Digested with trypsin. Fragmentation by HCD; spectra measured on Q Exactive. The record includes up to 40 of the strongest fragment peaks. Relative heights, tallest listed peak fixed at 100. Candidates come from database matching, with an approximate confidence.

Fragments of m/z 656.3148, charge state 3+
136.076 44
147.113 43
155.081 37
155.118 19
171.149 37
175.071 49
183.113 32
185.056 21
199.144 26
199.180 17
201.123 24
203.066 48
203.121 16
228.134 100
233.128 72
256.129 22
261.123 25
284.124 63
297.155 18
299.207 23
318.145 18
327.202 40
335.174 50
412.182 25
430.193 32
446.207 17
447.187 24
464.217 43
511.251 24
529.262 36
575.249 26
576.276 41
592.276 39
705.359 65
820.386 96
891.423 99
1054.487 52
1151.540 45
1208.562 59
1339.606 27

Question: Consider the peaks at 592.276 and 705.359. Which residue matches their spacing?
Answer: For a gap of 113.083, the match is leucine or isoleucine (L/I), with residue mass 113.084.

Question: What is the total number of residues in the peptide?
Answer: 19 residues in total.

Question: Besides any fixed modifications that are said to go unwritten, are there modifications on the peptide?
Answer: Nope.

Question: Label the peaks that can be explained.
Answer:
228.134 int. VGA
891.423 y8
820.386 y7
705.359 y6
284.124 b3-18
1208.562 y11
1054.487 y9
335.174 y3
175.071 a2
203.066 b2
1151.540 y10
136.076 imm. Y
147.113 y1
464.217 y4
576.276 y10^2+
327.202 int. VGAV
592.276 y5
171.149 int. VV-28
155.081 int. GP
529.262 b6
430.193 b5
1339.606 y12
199.144 int. VV
575.249 y5-17
412.182 b5-18
261.123 y2-17
511.251 b6-18
447.187 y4-17
185.056 b2-18
318.145 y3-17
446.207 y4-18

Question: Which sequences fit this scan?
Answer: DSVGAVVMGPYADLQEGMK (0.99)

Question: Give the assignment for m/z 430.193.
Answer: At m/z 430.193: b5, corresponding to the first 5 residues (DSVGA), charge 1+.